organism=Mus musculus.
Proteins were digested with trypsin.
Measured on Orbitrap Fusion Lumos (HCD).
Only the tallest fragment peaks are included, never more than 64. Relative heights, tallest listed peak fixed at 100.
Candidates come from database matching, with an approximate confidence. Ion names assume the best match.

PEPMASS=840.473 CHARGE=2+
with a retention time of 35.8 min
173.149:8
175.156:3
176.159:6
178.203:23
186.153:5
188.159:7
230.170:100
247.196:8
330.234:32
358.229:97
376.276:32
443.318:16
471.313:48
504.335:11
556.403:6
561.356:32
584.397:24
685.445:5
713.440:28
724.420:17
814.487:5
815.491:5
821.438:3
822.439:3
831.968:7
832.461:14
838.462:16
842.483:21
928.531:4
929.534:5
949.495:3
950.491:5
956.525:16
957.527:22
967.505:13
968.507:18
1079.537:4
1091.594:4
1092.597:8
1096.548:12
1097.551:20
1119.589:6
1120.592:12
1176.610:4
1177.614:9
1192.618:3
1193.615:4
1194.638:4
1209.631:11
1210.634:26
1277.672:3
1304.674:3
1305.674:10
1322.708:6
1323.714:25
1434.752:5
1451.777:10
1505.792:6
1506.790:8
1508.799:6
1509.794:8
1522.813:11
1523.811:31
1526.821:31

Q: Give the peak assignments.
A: 376.276 y1 +K(tmt), 504.335 y2 +Q, 561.356 y3 +G, 724.420 y4 +Y, 838.462 y5 +N, 967.505 y6 +E, 1096.548 y7 +E, 1209.631 y8 +L, 1322.708 y9 +I, 358.229 b1 +(tmt)-Q, 471.313 b2 +I, 584.397 b3 +L, 713.440 b4 +E, 842.483 b5 +E, 956.525 b6 +N, 1119.589 b7 +Y, 1176.610 b8 +G, 1304.674 b9 +Q, 821.438 y5-NH3, 949.495 y6-H2O, 330.234 a1, 443.318 a2, 556.403 a3, 685.445 a4, 814.487 a5, 928.531 a6, 1091.594 a7, 230.170 cleaved tag, 815.491 a5 M+1, 929.534 a6 M+1

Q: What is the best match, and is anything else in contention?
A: (tmt)-QILEENYGQK(tmt)
Assignment confidence: 99%
Other candidates: n/a

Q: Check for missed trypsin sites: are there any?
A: Count: 0.

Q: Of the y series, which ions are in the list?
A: y1, y2, y3, y4, y5, y6, y7, y8 and y9.

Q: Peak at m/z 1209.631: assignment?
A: That's y8 at m/z 1209.631, in other words the last 8 residues (LEENYGQK), charge 1+.

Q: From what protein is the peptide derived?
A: Farnesyl pyrophosphate synthase (Fdps, Q920E5), residues 284 to 293.